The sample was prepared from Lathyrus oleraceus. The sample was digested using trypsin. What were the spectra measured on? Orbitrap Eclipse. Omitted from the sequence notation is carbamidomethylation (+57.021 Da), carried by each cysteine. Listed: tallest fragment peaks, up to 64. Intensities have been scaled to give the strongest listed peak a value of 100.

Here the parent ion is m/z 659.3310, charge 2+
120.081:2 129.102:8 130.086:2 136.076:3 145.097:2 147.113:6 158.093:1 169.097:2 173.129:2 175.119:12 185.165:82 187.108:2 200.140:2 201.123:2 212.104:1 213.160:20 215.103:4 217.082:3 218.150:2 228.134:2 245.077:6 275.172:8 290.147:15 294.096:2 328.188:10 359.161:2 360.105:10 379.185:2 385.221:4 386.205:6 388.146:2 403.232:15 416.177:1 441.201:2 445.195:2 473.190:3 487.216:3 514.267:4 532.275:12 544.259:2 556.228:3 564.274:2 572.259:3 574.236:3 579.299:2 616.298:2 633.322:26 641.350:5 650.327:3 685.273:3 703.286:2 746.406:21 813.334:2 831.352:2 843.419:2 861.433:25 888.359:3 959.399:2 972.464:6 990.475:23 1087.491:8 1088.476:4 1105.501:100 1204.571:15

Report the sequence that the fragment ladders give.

Precursor at m/z 659.3310 and 2+, hence neutral mass 1316.647 Da.

y ladder from the C-terminus, baseline water + proton = 19.018:
y1 147.113: +128.095 = K
y2 218.150: +71.037 = A
y3 275.172: +57.022 = G
y4 403.232: +128.060 = Q
y5 532.275: +129.043 = E
y6 633.322: +101.047 = T
y7 746.406: +113.084 = L/I
y8 861.433: +115.027 = D
y9 990.475: +129.042 = E
y10 1105.501: +115.026 = D
y11 1204.571: +99.070 = V
The whole peptide (MH+) lies 113.08 above the last y ion, matching L/I

In the b series, reading runs from the N-terminus and begins at a proton (1.007):
b2 213.160: +212.153 = tentatively L/I + V, order unknown
b3 328.188: +115.028 = D
b5 572.259: +244.071 = tentatively D + E, or M(+15.99) + P, order unknown

Record: peptide IVDEDLTEQGAK, matched; mass 1316.646 Da, calculated. The mass differences alone cannot distinguish L from I.

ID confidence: secure, 99%
Fragment assignments:
| m/z | ion |
|---|---|
| 129.102 | y1-H2O |
| 130.086 | y1-NH3 |
| 147.113 | y1 |
| 185.165 | a2 |
| 187.108 | internal VD-CO |
| 200.140 | y2-H2O |
| 201.123 | y2-NH3 |
| 213.160 | b2 |
| 215.103 | internal VD |
| 217.082 | internal DE-CO |
| 218.150 | y2 |
| 245.077 | internal DE |
| 275.172 | y3 |
| 328.188 | b3 |
| 360.105 | internal DED |
| 385.221 | y4-H2O |
| 386.205 | y4-NH3 |
| 403.232 | y4 |
| 416.177 | internal TEQG |
| 473.190 | internal DEDL |
| 514.267 | y5-H2O |
| 532.275 | y5 |
| 544.259 | a5 |
| 572.259 | b5 |
| 616.298 | y6-NH3 |
| 633.322 | y6 |
| 650.327 | p-H2O++ |
| 746.406 | y7 |
| 843.419 | y8-H2O |
| 861.433 | y8 |
| 972.464 | y9-H2O |
| 990.475 | y9 |
| 1087.491 | y10-H2O |
| 1088.476 | y10-NH3 |
| 1105.501 | y10 |
| 1204.571 | y11 |